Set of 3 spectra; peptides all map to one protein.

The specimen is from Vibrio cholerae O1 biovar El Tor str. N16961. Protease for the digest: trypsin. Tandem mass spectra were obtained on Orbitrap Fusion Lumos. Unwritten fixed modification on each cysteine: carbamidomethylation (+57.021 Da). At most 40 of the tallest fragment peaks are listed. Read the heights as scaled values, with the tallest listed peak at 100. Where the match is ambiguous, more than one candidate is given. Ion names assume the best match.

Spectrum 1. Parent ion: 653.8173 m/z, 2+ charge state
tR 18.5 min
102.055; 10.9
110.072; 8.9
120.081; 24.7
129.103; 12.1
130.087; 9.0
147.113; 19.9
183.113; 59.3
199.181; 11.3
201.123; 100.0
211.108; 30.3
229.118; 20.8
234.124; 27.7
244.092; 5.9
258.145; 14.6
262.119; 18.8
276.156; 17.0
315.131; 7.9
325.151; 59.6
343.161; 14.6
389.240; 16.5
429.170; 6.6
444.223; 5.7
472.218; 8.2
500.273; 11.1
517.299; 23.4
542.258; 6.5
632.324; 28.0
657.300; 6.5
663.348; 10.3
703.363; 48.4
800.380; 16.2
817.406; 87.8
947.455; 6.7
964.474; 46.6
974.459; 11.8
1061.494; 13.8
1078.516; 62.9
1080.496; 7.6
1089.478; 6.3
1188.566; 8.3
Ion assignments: 102.055: a1, 120.081: imm. F, 129.103: y1-H2O, 130.087: y1-NH3, 147.113: y1, 201.123: a2, 211.108: b2-H2O, 229.118: b2, 234.124: int NF-CO, 244.092: int DQ, 258.145: y2-H2O, 262.119: int NF, 276.156: y2, 315.131: int ADQ, 325.151: b3-H2O, 343.161: b3, 389.240: y3, 429.170: int NADQ, 472.218: b4-H2O, 500.273: y4-NH3, 517.299: y4, 632.324: y5, 657.300: b6-H2O, 703.363: y6, 800.380: y7-NH3, 817.406: y7, 947.455: y8-NH3, 964.474: y8, 1061.494: y9-NH3, 1078.516: y9
Putative IDs: {"EVNFNADQLEK": "99%"}

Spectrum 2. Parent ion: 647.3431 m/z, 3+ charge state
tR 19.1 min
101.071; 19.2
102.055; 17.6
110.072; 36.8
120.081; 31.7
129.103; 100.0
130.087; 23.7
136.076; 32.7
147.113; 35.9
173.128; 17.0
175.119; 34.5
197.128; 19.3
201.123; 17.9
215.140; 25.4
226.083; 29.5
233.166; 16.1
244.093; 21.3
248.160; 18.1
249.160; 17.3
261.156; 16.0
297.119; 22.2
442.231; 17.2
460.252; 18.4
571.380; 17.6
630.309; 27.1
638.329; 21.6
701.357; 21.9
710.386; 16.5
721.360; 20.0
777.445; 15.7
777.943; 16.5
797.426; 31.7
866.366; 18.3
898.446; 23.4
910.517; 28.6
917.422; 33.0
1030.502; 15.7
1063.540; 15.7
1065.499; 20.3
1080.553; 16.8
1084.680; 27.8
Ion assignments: 101.071: imm. Q, 102.055: imm. E, 110.072: imm. H, 120.081: b2-H2O^2+, 129.103: y1-H2O, 130.087: y1-NH3, 147.113: y1, 261.156: y2, 460.252: y4, 710.386: y6, 721.360: y13^2+, 797.426: y7, 910.517: y8, 917.422: b8, 1030.502: b9
Putative IDs: {"KQELSSDEILSHIQANK": "99%"}

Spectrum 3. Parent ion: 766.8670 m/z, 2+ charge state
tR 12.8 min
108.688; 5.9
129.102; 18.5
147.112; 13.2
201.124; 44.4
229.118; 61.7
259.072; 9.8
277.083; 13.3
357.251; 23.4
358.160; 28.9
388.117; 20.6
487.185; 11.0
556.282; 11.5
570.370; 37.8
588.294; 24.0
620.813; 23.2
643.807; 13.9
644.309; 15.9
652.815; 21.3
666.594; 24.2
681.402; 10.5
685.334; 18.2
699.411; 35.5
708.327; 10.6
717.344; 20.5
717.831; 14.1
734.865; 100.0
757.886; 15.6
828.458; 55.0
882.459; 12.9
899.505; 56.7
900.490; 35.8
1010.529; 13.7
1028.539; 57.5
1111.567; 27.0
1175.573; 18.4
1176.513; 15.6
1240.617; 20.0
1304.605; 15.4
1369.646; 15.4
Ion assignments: 129.102: y1-H2O, 147.112: y1, 201.124: a2, 229.118: b2, 277.083: int EM[Oxidation], 357.251: y3, 358.160: b3, 487.185: b4-H2O, 570.370: y5, 588.294: y10^2+, 620.813: y11-CH4SO^2+, 643.807: y11-H2O^2+, 644.309: y11-NH3^2+, 652.815: y11^2+, 681.402: y6-H2O, 685.334: y12-CH4SO^2+, 699.411: y6, 708.327: y12-H2O^2+, 717.344: y12^2+, 734.865: parent-CH4SO^2+, 828.458: y7, 882.459: y8-NH3, 899.505: y8, 1010.529: y9-H2O, 1028.539: y9, 1175.573: y10, 1240.617: y11-CH4SO, 1304.605: y11
Putative IDs: {"VEEM[Oxidation]EAEEGRPLK": "99%"}

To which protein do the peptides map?
Recombination-associated protein RdgC (rdgC, Q9KU12).

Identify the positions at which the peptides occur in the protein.
EVNFNADQLEK (14-24), VEEMEAEEGRPLK (87-99), KQELSSDEILSHIQANK (210-226).

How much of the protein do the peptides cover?
13% of the protein: 41 of 304 residues.